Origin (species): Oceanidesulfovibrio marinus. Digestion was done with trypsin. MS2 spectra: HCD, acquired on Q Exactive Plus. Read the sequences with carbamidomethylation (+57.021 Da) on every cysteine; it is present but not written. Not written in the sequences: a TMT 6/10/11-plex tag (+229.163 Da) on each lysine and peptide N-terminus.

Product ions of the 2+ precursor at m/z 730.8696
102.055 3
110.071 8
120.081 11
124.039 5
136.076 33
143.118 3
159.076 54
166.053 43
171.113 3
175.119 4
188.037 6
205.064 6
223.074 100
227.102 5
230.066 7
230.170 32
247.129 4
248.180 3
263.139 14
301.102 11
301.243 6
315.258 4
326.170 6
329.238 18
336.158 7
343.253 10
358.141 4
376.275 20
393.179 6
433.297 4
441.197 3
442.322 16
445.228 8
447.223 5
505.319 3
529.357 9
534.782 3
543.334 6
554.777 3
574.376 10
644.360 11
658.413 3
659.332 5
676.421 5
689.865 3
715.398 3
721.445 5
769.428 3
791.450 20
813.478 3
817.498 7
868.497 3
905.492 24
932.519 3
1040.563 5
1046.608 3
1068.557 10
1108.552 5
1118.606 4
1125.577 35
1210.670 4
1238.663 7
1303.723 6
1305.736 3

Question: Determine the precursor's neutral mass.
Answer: Result 1459.725 Da; calc: (m/z − 1.00728) × 2.

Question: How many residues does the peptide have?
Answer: Length: 11 residues.

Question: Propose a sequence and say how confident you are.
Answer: VISFDNYGIGM[Oxidation] (confident)

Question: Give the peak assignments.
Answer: 223.074 = y2, 159.076 = y2-CH4SO, 166.053 = y1, 1125.577 = b8, 136.076 = imm(Y), 230.170 = intact tag, 905.492 = b6, 791.450 = b5, 329.238 = b1, 442.322 = b2, 120.081 = imm(F), 1068.557 = b7, 529.357 = b3, 1238.663 = b9, 336.158 = y3, 205.064 = y2-H2O, 301.243 = a1, 393.179 = y4, 1040.563 = a7, 676.421 = b4, 1108.552 = b8-NH3, 1210.670 = a9, 143.118 = GI-CO internal, 658.413 = b4-H2O, 171.113 = GI internal, 102.055 = y1-CH4SO